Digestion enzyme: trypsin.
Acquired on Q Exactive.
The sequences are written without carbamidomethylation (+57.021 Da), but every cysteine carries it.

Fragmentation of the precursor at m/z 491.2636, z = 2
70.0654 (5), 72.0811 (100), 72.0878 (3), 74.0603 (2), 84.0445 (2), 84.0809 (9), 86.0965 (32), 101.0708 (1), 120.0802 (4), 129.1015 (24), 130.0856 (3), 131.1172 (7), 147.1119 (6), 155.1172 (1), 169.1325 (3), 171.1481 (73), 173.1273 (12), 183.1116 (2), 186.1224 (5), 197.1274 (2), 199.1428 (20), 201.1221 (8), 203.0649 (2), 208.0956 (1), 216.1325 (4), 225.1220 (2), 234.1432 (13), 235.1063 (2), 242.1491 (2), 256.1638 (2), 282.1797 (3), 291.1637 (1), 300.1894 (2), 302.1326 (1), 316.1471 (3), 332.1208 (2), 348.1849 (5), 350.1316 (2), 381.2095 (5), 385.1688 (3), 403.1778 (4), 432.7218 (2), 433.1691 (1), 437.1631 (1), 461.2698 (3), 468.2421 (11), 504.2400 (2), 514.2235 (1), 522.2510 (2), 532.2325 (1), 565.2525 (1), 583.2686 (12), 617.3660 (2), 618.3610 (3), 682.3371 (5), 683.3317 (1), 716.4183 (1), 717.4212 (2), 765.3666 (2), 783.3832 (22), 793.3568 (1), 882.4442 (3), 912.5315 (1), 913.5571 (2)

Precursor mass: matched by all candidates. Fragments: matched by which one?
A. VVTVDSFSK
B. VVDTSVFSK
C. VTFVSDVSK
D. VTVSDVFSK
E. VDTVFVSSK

A fits best. Ion types: b and y; matched: 10 for A, 6 for B, 5 for C, 7 for D and 4 for E.

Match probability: 99%
Assignments: 72.0811 (Imm-V), 74.0603 (Imm-T), 84.0809 (Imm-K-NH3), 120.0802 (Imm-F), 129.1015 (y1-H2O), 130.0856 (y1-NH3), 147.1119 (y1), 171.1481 (a2), 173.1273 (int. VT-CO), 183.1116 (int. VT-H2O), 199.1428 (b2), 201.1221 (int. VT), 203.0649 (int. DS), 216.1325 (y2-H2O), 234.1432 (y2), 235.1063 (int. SF), 282.1797 (b3-H2O), 300.1894 (b3), 302.1326 (int. VDS), 316.1471 (int. TVD), 332.1208 (int. DSF-H2O), 350.1316 (int. DSF), 381.2095 (y3), 403.1778 (int. TVDS), 432.7218 (y8-H2O++), 437.1631 (int. DSFS), 468.2421 (y4), 565.2525 (y5-H2O), 583.2686 (y5), 682.3371 (y6), 765.3666 (y7-H2O), 783.3832 (y7), 882.4442 (y8)